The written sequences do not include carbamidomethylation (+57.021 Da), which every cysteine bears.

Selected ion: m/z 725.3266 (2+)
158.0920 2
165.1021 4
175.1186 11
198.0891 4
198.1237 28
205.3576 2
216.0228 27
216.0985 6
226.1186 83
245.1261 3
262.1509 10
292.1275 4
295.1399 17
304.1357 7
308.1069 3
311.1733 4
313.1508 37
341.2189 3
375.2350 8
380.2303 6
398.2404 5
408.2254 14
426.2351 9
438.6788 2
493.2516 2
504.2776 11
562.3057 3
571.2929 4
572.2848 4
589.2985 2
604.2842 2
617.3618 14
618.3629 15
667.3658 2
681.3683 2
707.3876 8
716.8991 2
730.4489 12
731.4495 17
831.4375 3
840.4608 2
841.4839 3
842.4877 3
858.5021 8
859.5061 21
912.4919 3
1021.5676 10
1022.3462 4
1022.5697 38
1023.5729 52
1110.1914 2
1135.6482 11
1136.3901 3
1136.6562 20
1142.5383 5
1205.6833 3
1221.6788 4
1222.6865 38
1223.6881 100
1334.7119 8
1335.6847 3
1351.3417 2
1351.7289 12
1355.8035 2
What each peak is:
158.0920  y1-17
175.1186  y1
308.1069  b2
572.2848  y4
912.4919  y7
1142.5383  y9
Match: FCDDILNSYFR [90%]
Modified residues: only the fixed ones | Molecular formula: C65H92N16O20S | Monoisotopic mass: 1448.6395 Da | Backbone bonds with an ion: 4 of 10 | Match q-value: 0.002 | From protein: Metaxin (MTX3, A0AAA9RVH2) | Position in protein: 232-242

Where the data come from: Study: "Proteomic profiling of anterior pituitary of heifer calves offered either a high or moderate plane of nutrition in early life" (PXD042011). The sample analysed here came from Bos taurus. Sample details: material: anterior pituitary; time: 21 weeks of age. Proteins were proteolysed with trypsin. Instrument and fragmentation method: Q Exactive HF, HCD.